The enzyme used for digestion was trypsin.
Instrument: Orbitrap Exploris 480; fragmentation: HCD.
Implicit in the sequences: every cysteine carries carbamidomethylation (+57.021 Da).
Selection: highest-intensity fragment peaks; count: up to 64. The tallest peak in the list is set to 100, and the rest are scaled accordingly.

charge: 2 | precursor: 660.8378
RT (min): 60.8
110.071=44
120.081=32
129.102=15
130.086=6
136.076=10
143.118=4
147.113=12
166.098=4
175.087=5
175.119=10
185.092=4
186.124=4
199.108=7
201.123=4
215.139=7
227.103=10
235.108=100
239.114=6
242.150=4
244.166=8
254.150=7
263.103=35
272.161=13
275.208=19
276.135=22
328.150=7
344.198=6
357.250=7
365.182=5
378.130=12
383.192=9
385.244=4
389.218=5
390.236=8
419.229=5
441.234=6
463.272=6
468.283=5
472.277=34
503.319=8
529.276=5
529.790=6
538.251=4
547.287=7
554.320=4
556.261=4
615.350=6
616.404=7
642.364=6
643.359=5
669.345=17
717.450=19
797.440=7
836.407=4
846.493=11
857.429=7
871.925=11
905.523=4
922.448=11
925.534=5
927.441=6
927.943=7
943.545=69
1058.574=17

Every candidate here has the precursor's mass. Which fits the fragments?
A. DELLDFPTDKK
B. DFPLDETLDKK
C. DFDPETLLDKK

C
Matching the b and y ions to the spectrum gives 3 for A, 7 for B and 13 for C.

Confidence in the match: 99%
Peak identities:
ion	m/z
y1	147.113
y2	275.208
y3	390.236
y4	503.319
y5	616.404
y6	717.450
y7	846.493
y8	943.545
y8++	472.277
y9	1058.574
y9++	529.790
b2	263.103
b3	378.130
y1-H2O	129.102
y1-NH3	130.086
y8-H2O	925.534
y8-H2O++	463.272
a2	235.108
int PE-CO	199.108
int TL	215.139
int PE	227.103
int PET	328.150
int PETL	441.234
int PETLL	554.320
int PETLLD	669.345
Imm-F	120.081